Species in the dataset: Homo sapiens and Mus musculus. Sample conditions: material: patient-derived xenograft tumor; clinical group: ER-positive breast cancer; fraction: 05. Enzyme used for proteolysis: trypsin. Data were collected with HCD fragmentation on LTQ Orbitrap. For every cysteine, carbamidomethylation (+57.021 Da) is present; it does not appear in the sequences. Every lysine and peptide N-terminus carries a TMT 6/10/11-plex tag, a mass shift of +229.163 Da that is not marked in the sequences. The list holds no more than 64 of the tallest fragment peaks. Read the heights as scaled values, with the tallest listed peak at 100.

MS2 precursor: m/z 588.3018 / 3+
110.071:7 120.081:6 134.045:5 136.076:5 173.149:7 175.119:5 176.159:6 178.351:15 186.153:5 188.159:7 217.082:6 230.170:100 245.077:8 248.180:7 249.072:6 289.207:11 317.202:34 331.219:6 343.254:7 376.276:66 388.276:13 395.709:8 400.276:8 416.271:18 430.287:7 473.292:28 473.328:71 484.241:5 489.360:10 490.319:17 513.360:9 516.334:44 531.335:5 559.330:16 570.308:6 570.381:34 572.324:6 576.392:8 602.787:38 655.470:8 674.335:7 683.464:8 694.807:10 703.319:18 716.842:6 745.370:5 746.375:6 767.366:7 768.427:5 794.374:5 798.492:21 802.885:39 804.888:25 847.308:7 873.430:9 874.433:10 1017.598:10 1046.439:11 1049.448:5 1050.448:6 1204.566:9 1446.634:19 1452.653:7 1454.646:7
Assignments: 376.276 -> y1, 490.319 -> y2, 768.427 -> y4, 1204.566 -> y8, 602.787 -> y8^2, 716.842 -> y10^2, 331.219 -> b1, 430.287 -> b2, 559.330 -> b3, 473.292 -> y2-17, 531.335 -> a3, 120.081 -> imm F, 230.170 -> cleaved tag
Match: TVEPMGEMFNK and a sodium ion in place of a proton (+21.982 Da), position not fixed by the fragments (confidence 0.90)
Protein match: Apolipoprotein A-IV (Apoa4, P06728)
Residues: 306-316
Organism: Mus musculus